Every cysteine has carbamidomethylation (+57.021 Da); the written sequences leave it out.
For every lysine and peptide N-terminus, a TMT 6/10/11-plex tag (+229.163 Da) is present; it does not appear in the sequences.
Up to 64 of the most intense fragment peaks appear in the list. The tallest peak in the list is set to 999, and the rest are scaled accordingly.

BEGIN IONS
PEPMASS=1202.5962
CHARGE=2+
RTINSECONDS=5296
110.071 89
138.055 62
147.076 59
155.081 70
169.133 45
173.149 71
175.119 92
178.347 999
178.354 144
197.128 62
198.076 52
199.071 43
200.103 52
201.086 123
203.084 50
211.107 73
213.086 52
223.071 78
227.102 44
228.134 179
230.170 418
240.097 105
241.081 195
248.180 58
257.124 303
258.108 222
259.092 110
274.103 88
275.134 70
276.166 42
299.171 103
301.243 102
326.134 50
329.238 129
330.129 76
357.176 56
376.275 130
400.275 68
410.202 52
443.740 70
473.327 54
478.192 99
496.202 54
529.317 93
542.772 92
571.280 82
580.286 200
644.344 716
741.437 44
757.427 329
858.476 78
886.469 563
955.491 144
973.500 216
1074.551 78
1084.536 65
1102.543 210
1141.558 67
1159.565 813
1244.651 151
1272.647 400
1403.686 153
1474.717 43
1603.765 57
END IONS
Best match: VAEDLESEGLMAEEVQAVQQ
ID confidence: 0.90
Elemental formula: C98[13C]4H167N24[15N]O39S; Backbone bonds with an ion: 15 of 19; Residues whose order the peaks leave open: E14-V18
Fragment assignments:
  147.076 y(1)
  200.103 internal QA
  201.086 internal AE
  203.084 internal MA
  228.134 internal VQ
  230.170 intact tag
  241.081 internal EE-H2O
  257.124 y(2)-H2O
  258.108 y(2)-NH3
  259.092 internal EE
  274.103 internal SEG
  275.134 y(2)
  299.171 internal VQA
  301.243 a(1)
  329.238 b(1)
  330.129 internal AEE
  357.176 y(3)-NH3
  400.275 b(2)
  529.317 b(3)
  644.344 b(4)
  757.427 b(5)
  858.476 a(6)
  886.469 b(6)
  955.491 b(7)-H2O
  973.500 b(7)
  1074.551 a(8)
  1084.536 b(8)-H2O
  1102.543 b(8)
  1141.558 b(9)-H2O
  1159.565 b(9)
  1244.651 a(10)
  1272.647 b(10)
  1403.686 b(11)
  1474.717 b(12)
  1603.765 b(13)

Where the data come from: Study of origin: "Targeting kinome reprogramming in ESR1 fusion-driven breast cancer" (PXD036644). Species in the dataset: Homo sapiens and Mus musculus. Sample conditions: material: patient-derived xenograft tumor; clinical group: ER-positive breast cancer; fraction: 04. The digest was prepared with trypsin. Acquisition details: instrument LTQ Orbitrap, fragmentation HCD.